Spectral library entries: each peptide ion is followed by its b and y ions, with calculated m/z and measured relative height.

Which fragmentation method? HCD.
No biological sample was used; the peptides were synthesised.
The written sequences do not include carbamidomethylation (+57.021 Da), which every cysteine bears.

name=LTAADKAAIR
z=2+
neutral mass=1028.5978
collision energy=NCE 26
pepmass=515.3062
175.1190 (12) <y1+>
215.1390 (26) <b2+>
286.1761 (5) <b3+>
288.2030 (3) <y2+>
337.2032 (4) <y6++>
357.2133 (6) <b4+>
359.2401 (7) <y3+>
372.7218 (11) <y7++>
408.2403 (100) <y8++>
430.2773 (20) <y4+>
458.7642 (94) <y9++>
472.2402 (12) <b5+>
558.3722 (25) <y5+>
600.3351 (3) <b6+>
671.3723 (4) <b7+>
673.3992 (34) <y6+>
742.4094 (2) <b8+>
744.4363 (34) <y7+>
815.4734 (75) <y8+>
855.4935 (6) <b9+>
916.5211 (13) <y9+>
END

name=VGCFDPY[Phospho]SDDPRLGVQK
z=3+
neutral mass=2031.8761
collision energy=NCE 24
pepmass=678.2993
147.1128 (4) <y1+>
157.0972 (3) <b2+>
317.1278 (23) <b3+>
399.2532 (100) <y7++>
464.1962 (5) <b4+>
579.2231 (20) <b5+>
679.3110 (4) <y11++>
727.8374 (98) <y12++>
785.3509 (61) <y13++>
797.4992 (22) <y7+>
830.3291 (1) <b14++>
858.8851 (48) <y14++>
919.3056 (1) <b7+>
938.9004 (8) <y15++>
943.8926 (1) <b16++>
967.4111 (24) <y16++>
1121.3645 (1) <b9+>
1236.3915 (20) <b10+>
END

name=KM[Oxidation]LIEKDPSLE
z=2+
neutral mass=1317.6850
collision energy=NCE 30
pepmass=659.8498
148.0604 (29) <y1+>
261.1445 (43) <y2+>
276.1376 (34) <b2+>
348.1765 (9) <y3+>
389.2217 (23) <b3+>
437.7388 (11) <b7++>
445.2293 (100) <y4+>
486.2652 (20) <b8++>
502.3058 (29) <b4+>
522.2846 (3) <y9++>
529.7812 (40) <b9++>
560.2562 (20) <y5+>
586.3232 (97) <b10++>
595.8023 (11) <y10++>
631.3484 (23) <b5+>
688.3512 (26) <y6+>
759.4433 (11) <b6+>
817.3938 (46) <y7+>
874.4703 (43) <b7+>
930.4778 (37) <y8+>
1043.5619 (51) <y9+>
1058.5551 (9) <b9+>
1171.6392 (3) <b10+>
1190.5973 (23) <y10+>
END

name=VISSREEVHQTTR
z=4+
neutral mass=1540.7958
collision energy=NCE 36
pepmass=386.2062
175.1190 (39) <y1+>
213.1598 (5) <b2+>
276.1666 (13) <y2+>
321.6695 (34) <y5++>
371.2037 (5) <y6++>
377.2143 (53) <y3+>
443.8884 (12) <y11+++>
481.5831 (3) <y12+++>
505.2729 (100) <y4+>
578.2969 (2) <y9++>
621.8129 (6) <y10++>
642.3318 (33) <y5+>
665.3289 (39) <y11++>
741.4002 (6) <y6+>
801.4101 (15) <b7+>
870.4428 (3) <y7+>
999.4854 (4) <y8+>
END

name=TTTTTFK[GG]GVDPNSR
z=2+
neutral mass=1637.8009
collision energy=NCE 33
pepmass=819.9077
203.1026 (8) <b2+>
262.1510 (2) <y2+>
304.1503 (1) <b3+>
376.1939 (1) <y3+>
405.1980 (2) <b4+>
473.2467 (100) <y4+>
493.7543 (3) <y8++>
506.2457 (1) <b5+>
567.2885 (3) <y9++>
588.2736 (16) <y5+>
617.8124 (2) <y10++>
668.3362 (2) <y11++>
687.3420 (6) <y6+>
718.8600 (1) <y12++>
744.3635 (57) <y7+>
769.3839 (1) <y13++>
895.4520 (3) <b7+>
986.5014 (27) <y8+>
1051.5419 (1) <b9+>
1133.5698 (24) <y9+>
1166.5688 (2) <b10+>
1234.6174 (18) <y10+>
1335.6652 (8) <y11+>
1436.7129 (5) <y12+>
END

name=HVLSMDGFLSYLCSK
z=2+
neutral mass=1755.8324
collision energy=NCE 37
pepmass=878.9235
147.1128 (12) <y1+>
234.1448 (20) <y2+>
237.1346 (100) <b2+>
350.2187 (12) <b3+>
394.1755 (56) <y3+>
437.2507 (8) <b4+>
444.2076 (2) <b8++>
507.2596 (33) <y4+>
568.2912 (3) <b5+>
670.3229 (19) <y5+>
683.3181 (12) <b6+>
740.3396 (12) <b7+>
757.3549 (28) <y6+>
870.4390 (17) <y7+>
887.4080 (18) <b8+>
1000.4921 (6) <b9+>
1017.5074 (2) <y8+>
1074.5288 (11) <y9+>
1087.5240 (6) <b10+>
1189.5558 (3) <y10+>
1250.5874 (2) <b11+>
1363.6715 (2) <b12+>
1407.6283 (3) <y12+>
1520.7124 (5) <y13+>
END

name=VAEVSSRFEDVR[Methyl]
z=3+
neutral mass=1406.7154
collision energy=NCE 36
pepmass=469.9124
171.1128 (14) <b2+>
189.1346 (12) <y1+>
288.2030 (100) <y2+>
300.1554 (4) <b3+>
403.2299 (2) <y3+>
461.7407 (2) <y7++>
505.2567 (7) <y8++>
532.2725 (2) <y4+>
554.7909 (11) <y9++>
610.3013 (3) <b11++>
619.3122 (14) <y10++>
654.8307 (20) <y11++>
679.3409 (5) <y5+>
END

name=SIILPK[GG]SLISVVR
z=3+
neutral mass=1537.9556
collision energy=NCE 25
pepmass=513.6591
201.1234 (16) <b2+>
274.1874 (1) <y2+>
287.1896 (2) <y5++>
314.2074 (12) <b3+>
373.2558 (2) <y3+>
427.2915 (3) <b4+>
460.2878 (14) <y4+>
556.8430 (100) <y9++>
573.3719 (9) <y5+>
613.3850 (24) <y10++>
669.9270 (19) <y11++>
686.4559 (2) <y6+>
766.4822 (2) <b6+>
773.4880 (4) <y7+>
966.5983 (2) <b8+>
1112.6786 (8) <y9+>
END

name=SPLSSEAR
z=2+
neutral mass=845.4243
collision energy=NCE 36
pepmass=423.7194
175.1190 (21) <y1+>
185.0921 (30) <b2+>
246.1561 (45) <y2+>
298.1761 (6) <b3+>
375.1987 (4) <y3+>
380.2034 (4) <y7++>
462.2307 (17) <y4+>
549.2627 (100) <y5+>
662.3468 (62) <y6+>
672.3199 (2) <b7+>
759.3995 (3) <y7+>
END

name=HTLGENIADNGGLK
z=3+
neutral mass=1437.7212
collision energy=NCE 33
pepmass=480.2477
147.1128 (20) <y1+>
239.1139 (27) <b2+>
260.1969 (7) <y2+>
269.6346 (4) <b5++>
317.2183 (6) <y3+>
326.6561 (3) <b6++>
337.6770 (1) <y7++>
352.1979 (12) <b3+>
374.2398 (12) <y4+>
383.1981 (2) <b7++>
409.2194 (20) <b4+>
488.2827 (31) <y5+>
538.2620 (39) <b5+>
590.2731 (3) <b12++>
603.3097 (63) <y6+>
652.3049 (99) <b6+>
674.3468 (100) <y7+>
765.3890 (7) <b7+>
787.4308 (5) <y8+>
END

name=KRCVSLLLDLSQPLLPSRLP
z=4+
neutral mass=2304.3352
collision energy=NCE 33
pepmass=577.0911
116.0706 (4) <y1+>
285.1739 (13) <y5++>
429.2549 (7) <b7++>
446.7844 (5) <y8++>
472.2878 (8) <y4+>
485.7970 (5) <b8++>
543.3104 (51) <b9++>
544.3024 (6) <b4+>
569.3406 (100) <y5+>
599.8525 (18) <b10++>
631.3344 (3) <b5+>
643.3685 (12) <b11++>
682.4246 (27) <y6+>
707.3978 (42) <b12++>
755.9241 (5) <b13++>
795.5087 (6) <y7+>
812.4662 (10) <b14++>
892.5615 (16) <y8+>
970.5866 (3) <b8+>
1085.6135 (5) <b9+>
END

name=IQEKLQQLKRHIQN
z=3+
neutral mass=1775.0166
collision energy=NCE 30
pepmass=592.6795
133.0608 (16) <y1+>
242.1499 (32) <b2+>
261.1194 (11) <y2+>
371.1925 (4) <b3+>
582.8334 (6) <y9++>
639.3755 (14) <y10++>
667.3634 (7) <y5+>
701.9175 (18) <b11++>
703.4230 (25) <y11++>
740.4301 (3) <b6+>
758.4595 (15) <b12++>
767.9443 (100) <y12++>
795.4584 (6) <y6+>
822.4888 (6) <b13++>
831.9736 (36) <y13++>
908.5425 (6) <y7+>
END

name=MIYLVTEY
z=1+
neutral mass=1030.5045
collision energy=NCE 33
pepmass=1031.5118
245.1318 (45) <b2+>
311.1237 (2) <y2+>
408.1952 (100) <b3+>
412.1714 (3) <y3+>
521.2792 (23) <b4+>
721.3953 (1) <b6+>
END